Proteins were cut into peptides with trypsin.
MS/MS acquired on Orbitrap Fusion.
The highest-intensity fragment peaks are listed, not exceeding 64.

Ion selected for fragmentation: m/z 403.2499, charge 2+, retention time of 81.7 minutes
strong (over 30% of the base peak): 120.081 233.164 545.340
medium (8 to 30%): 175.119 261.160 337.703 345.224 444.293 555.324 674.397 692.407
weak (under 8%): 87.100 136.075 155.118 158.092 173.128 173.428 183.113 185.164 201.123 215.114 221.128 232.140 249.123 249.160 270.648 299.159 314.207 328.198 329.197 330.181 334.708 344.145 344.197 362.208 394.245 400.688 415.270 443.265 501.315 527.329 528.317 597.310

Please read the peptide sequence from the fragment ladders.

Taking the precursor at m/z 403.2499 with its charge of 2+, we get a neutral mass of 804.485 Da.

Stepping through the y ions from the C-terminus, beginning from water plus a proton (19.018):
y1 175.119: +156.101 = R
y2 232.140: +57.021 = G
y3 345.224: +113.084 = L/I
y4 444.293: +99.069 = V
y5 545.340: +101.047 = T
y6 692.407: +147.067 = F
Last y ion to MH+: 113.09 = L/I

b ions in order from the N-terminus, measured from a proton (1.007):
b2 261.160: +260.153 = maybe F + L/I; order not shown
b3 362.208: +101.048 = T

The spectrum matches IFTVIGR, whose calculated mass is 804.486 Da. The ladders do not distinguish L from I.

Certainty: 0.99
Marked peaks:
175.119  y1+
232.140  y2+
345.224  y3+
444.293  y4+
545.340  y5+
692.407  y6+
261.160  b2+
362.208  b3+
158.092  y1-NH3+
215.114  y2-NH3+
328.198  y3-NH3+
527.329  y5-H2O+
528.317  y5-NH3+
674.397  y6-H2O+
337.703  y6-H2O++
344.197  b3-H2O+
443.265  b4-H2O+
233.164  a2+
394.245  prec-H2O++
173.128  internal TV-CO
183.113  internal TV-H2O
201.123  internal TV
221.128  internal FT-CO
249.123  internal FT
314.207  internal TVI
120.081  F immonium